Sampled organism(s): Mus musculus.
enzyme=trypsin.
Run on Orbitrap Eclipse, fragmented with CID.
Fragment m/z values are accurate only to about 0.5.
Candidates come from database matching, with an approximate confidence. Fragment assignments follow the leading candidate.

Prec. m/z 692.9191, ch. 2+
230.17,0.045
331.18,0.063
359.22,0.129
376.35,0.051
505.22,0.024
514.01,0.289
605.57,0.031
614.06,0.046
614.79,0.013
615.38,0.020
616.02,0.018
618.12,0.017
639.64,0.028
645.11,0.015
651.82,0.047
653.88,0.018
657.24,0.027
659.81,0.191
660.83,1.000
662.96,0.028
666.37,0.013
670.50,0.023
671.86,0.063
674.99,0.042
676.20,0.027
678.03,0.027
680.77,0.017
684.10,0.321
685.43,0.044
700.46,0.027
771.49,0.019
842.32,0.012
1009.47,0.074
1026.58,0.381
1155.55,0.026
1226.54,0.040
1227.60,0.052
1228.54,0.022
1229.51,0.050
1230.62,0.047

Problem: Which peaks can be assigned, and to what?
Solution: 376.35 = y1 +K[+229.1629], 700.46 = y4 +PAR, 1026.58 = y8, 514.01 = y8++, 359.22 = b1 +[+229.1629]-E, 685.43 = b5, 1009.47 = b8 +PAR, 331.18 = a1, 684.10 = prec-H2O++

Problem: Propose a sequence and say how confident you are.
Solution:
* [+229.1629]-EPSAAPARK[+229.1629] (0.99)